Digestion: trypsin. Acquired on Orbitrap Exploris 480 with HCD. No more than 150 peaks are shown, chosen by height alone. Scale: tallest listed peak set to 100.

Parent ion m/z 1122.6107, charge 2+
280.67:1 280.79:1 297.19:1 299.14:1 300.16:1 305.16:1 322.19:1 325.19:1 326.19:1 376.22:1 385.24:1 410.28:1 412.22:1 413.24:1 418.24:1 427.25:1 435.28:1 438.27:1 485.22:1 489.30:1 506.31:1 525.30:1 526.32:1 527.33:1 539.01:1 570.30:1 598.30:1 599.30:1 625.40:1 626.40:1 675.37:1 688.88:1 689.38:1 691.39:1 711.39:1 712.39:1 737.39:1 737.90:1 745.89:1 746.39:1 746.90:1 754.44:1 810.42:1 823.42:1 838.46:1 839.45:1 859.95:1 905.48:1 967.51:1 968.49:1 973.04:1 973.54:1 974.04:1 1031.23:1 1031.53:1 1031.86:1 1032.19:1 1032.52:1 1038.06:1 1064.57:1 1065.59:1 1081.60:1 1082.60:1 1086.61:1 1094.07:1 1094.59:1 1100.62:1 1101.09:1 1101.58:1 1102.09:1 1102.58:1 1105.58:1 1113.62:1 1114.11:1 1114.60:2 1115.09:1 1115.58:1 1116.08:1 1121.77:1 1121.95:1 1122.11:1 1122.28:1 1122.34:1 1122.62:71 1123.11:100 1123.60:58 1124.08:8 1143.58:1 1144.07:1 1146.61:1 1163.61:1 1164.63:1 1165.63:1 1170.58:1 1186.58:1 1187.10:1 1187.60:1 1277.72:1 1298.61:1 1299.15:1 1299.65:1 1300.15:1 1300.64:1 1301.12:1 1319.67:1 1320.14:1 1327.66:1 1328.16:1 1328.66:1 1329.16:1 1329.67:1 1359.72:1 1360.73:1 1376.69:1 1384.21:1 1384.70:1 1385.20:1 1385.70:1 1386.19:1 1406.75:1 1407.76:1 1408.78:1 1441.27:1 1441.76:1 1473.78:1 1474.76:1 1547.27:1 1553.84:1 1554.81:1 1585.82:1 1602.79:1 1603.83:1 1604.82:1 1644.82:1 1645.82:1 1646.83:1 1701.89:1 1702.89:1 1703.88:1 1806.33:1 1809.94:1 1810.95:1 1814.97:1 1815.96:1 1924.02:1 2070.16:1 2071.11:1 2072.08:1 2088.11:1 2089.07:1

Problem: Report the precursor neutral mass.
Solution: The neutral mass is 2243.207 Da, from (m/z − 1.00728) × 2.

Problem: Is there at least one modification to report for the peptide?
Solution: No, none.

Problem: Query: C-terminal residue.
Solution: Arginine, symbol R.

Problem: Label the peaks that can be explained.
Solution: 322.19 y2 +FR; 435.28 y3 +L; 506.31 y4 +A; 691.39 y6 +GQ; 838.46 y7 +F; 967.51 y8 +E; 1163.61 y10 +PV; 688.88 y12^2+ +GR; 745.89 y13^2+ +N; 810.42 y14^2+ +E; 859.95 y15^2+ +V; 973.04 y17^2+ +IL; 300.16 b3 +VAE; 413.24 b4 +I; 526.32 b5 +L; 625.40 b6 +V; 754.44 b7 +E; 1081.60 b10 +NGR; 1277.72 b12 +PV; 1406.75 b13 +E; 1553.84 b14 +F; 1809.94 b17 +GQA; 905.48 b17^2+; 305.16 y2-NH3; 418.24 y3-NH3; 1146.61 y10-NH3; 1359.72 y12-NH3; 1473.78 y13-NH3; 737.39 y13-NH3^2+; 1602.79 y14-NH3; 1701.89 y15-NH3; 1814.97 y16-NH3; 1064.57 b10-NH3; 385.24 a4; 1113.62 prec-H2O^2+; 1114.11 prec-NH3^2+; 427.25 internal AEIL; 626.40 b6 isotope; 689.38 y12^2+ isotope; 737.90 y13-NH3^2+ isotope; 746.39 y13^2+ isotope; 746.90 y13^2+ 2nd isotope; 839.45 y7 isotope; 973.54 y17^2+ isotope; 974.04 y17^2+ 2nd isotope; 1082.60 b10 isotope; 1114.60 prec-NH3^2+ isotope; 1164.63 y10 isotope; 1165.63 y10 2nd isotope; 1360.73 y12-NH3 isotope; 1407.76 b13 isotope; 1702.89 y15-NH3 isotope; 1703.88 y15-NH3 2nd isotope; 1810.95 b17 isotope

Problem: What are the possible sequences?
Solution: VAEILVENGRPVEFGQALFR (confidence 99%)
Probably mixed in: WSPNIIGPQSGGAVENLPLHQYEAMGEIQTK/3 at m/z 1122.23, with 376.22 y3; 598.30 b5; 675.37 y6; 711.39 b6